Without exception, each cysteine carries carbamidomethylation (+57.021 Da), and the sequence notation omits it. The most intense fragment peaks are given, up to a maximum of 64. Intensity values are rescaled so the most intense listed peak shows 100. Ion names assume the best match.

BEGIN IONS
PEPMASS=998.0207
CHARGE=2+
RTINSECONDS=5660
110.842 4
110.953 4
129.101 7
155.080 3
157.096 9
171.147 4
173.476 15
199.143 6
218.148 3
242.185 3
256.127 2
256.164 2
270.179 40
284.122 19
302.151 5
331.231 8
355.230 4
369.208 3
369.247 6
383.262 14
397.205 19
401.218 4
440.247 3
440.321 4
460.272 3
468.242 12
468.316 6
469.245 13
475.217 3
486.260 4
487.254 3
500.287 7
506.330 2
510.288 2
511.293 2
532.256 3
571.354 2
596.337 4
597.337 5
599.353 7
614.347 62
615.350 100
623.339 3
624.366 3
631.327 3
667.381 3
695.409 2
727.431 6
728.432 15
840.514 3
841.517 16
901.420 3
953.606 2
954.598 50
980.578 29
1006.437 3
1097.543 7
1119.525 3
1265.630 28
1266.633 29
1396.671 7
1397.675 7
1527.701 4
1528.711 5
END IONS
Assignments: y1-H2O at 129.10, a2 at 171.15, b2 at 199.14, y2-H2O at 242.19, b4 at 355.23, a5 at 440.32, b5 at 468.32, b6 at 599.35, y5 at 623.34, y7 at 901.42, y9 at 1097.54, y11 at 1265.63, y11 M+1 at 1266.63, y12 at 1396.67, y12 M+1 at 1397.68, y13 at 1527.70, y13 M+1 at 1528.71
Peptide: VVVGLMMPAPVYDAYELK - high
Modifications: none
Formula: C93H147N19O25S2
Mass error: +0.6 ppm
Matched intensity: 20%
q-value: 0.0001
From protein: Annexin (ROHU_022198, A0A498M537)

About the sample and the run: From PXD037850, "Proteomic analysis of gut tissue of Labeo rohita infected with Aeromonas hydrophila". Biological source: Labeo rohita. Sample details: material: intestine tissue; treatment: vehicle (PBS injection); time: 48 hours post infection. enzyme=trypsin. How were the spectra acquired? On Orbitrap Fusion, using HCD.